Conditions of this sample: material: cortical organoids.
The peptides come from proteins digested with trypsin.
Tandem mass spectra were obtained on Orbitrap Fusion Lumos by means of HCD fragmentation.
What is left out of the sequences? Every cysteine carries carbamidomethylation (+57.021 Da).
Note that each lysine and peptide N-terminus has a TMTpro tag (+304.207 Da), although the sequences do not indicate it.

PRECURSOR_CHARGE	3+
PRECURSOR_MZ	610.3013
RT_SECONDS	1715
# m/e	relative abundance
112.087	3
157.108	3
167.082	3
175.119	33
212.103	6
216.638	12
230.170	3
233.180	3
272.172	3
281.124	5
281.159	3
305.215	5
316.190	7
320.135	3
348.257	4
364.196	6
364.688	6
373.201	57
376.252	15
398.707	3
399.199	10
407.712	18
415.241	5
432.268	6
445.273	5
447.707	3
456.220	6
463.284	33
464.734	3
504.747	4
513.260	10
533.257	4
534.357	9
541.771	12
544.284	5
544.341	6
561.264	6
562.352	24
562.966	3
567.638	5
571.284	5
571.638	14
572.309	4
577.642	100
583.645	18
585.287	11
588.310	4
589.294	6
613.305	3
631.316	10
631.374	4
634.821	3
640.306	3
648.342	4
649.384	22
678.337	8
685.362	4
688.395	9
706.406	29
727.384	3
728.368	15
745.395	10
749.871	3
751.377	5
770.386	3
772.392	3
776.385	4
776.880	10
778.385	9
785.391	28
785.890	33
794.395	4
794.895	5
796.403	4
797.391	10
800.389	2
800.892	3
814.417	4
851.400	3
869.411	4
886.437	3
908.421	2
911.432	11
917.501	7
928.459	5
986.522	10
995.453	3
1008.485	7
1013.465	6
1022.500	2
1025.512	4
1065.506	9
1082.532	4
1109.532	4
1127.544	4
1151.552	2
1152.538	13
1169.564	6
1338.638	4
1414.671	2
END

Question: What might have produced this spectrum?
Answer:
1) ASVSGPNS[+79.9663]PSETRR: very high, 99%

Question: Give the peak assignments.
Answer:
ion	m/z
immonium R-NH3	112.087
y(1)-H2O	157.108
y(1)	175.119
internal PN	212.103
y(3)^2	216.638
y(4)^2	281.159
intact tag	305.215
a(1)	348.257
y(6)-H2O^2	364.196
y(6)-NH3^2	364.688
y(6)^2	373.201
b(1)	376.252
y(7)-H3PO4^2	407.712
y(3)-NH3	415.241
y(3)	432.268
b(2)-H2O	445.273
b(2)	463.284
y(8)-H3PO4^2	464.734
y(9)-H3PO4^2	513.260
a(3)	534.357
y(10)-H3PO4^2	541.771
y(4)-NH3	544.284
b(3)-H2O	544.341
b(3)	562.352
internal PSETR	571.284
prec-H3PO4^3	577.642
y(11)-H3PO4^2	585.287
y(5)-NH3	631.316
b(4)-H2O	631.374
y(12)-H3PO4^2	634.821
y(5)	648.342
b(4)	649.384
y(13)-H3PO4^2	678.337
b(5)-H2O	688.395
b(5)	706.406
y(6)-H2O	727.384
y(6)-NH3	728.368
y(6)	745.395
y(7)-H3PO4	814.417
b(7)	917.501
y(8)-H3PO4	928.459
b(8)-H3PO4	986.522
y(9)-H3PO4	1025.512
y(10)-H3PO4	1082.532
y(11)-H3PO4	1169.564

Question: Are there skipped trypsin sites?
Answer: The number of missed sites is 1: after R13.

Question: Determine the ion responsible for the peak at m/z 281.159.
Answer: At m/z 281.159 the ion is y(4)^2, which denotes the last 4 residues (ETRR), charge 2+.

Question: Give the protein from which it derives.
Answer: E3 ubiquitin-protein ligase Midline-1 (MID1, O15344), residues 89 to 102.